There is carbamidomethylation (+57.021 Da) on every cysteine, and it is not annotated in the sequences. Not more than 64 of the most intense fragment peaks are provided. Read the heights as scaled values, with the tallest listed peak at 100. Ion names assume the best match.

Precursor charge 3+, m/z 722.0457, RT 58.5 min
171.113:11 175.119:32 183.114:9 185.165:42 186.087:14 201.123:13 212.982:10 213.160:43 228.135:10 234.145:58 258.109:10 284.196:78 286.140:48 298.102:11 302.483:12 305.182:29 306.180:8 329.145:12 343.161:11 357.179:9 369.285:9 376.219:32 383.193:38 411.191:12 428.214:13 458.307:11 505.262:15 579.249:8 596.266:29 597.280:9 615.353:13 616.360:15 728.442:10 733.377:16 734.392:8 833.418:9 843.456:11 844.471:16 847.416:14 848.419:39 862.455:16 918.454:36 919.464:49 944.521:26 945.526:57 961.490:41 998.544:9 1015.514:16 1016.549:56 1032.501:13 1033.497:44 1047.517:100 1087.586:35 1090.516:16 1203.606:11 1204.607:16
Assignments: y1 +R 175.119, y4 +AVL 458.307, y7 +EMD 833.418, y10 +EGA 1090.516, y11 +L 1203.606, b3 +AEG 258.109, b8 862.455, y11 13C 1204.607
Sequence: AEGLRPTHVLEGAEMDAVLR
Match probability: 90%
Modifications: none
Elemental formula: C92H154N28O30S
Mass error: +2.1 ppm
Intensity explained: 9%
Bonds covered: 7 of 19
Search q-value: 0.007
Neutral mass: 2163.115 Da
Residues the ladder does not order: A1-G3, L4-H8, E11-A13, E14-D16, A17-L19

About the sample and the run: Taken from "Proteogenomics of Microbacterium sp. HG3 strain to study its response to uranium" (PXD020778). The analysed material came from Microbacterium sp. Conditions of this sample: strain: HG3. Digestion: trypsin. Instrument: Q Exactive HF.